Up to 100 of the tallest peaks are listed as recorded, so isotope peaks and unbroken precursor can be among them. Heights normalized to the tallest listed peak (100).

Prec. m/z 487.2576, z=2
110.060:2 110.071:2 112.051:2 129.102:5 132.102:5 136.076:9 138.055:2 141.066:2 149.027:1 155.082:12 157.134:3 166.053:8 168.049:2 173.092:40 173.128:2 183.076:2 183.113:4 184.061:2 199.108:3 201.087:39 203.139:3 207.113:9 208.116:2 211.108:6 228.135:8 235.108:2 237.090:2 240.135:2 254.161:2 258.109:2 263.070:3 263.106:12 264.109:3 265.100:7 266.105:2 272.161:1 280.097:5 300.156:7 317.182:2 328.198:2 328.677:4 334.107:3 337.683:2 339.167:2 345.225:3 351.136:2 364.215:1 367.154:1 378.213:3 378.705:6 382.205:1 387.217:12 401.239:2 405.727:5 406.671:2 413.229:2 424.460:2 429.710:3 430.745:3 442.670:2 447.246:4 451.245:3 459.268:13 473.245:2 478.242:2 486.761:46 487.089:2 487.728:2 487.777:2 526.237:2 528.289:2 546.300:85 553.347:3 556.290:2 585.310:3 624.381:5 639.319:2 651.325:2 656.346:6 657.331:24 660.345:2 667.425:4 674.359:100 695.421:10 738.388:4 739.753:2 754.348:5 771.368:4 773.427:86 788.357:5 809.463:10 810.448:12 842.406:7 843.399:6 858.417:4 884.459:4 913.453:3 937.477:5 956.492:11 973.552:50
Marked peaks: y1 +L at 132.102 | y3 +RG at 345.225 | y4 +N at 459.268 | y5 +S at 546.300 | y6 +Q at 674.359 | y6 2+ at 337.683 | y7 +V at 773.427 | y7 2+ at 387.217 | b2 +AE at 201.087 | b3 +V at 300.156 | b8 at 842.406 | y3-NH3 at 328.198 | y5-H2O at 528.289 | y6-H2O at 656.346 | y6-NH3 at 657.331 | y6-H2O 2+ at 328.677 | y7-H2O 2+ at 378.213 | y7-NH3 2+ at 378.705 | y8-H2O at 884.459 | b2-H2O at 183.076 | a2 at 173.092 | a3 at 272.161 | internal-VQ at 228.135
Best hit: AEVQSNRGL - 0.99
Formula: C39H68N14O15
Precursor error: +1.8 ppm
Share of listed intensity explained: 55%
Backbone bonds with an ion: 6 of 8
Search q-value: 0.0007
Precursor neutral mass: 972.501 Da
Probable co-eluting peptide: VPRSIAANM[Oxidation] (2+), giving y1 at 166.053 | y2 at 280.097 | y3 at 351.136 | b5 at 553.347 | b6 at 624.381 | b7 at 695.421 | b8 at 809.463

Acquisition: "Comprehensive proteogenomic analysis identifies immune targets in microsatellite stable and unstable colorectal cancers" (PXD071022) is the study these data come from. Material from Homo sapiens was analysed. Recorded for this sample: material: primary tumor tissue (colon); clinical group: colorectal adenocarcinoma; extract: HLA class I peptides (W6/32 immunoprecipitation). Enzyme: none (no digestion step). For these measurements the instrument was Orbitrap Ascend.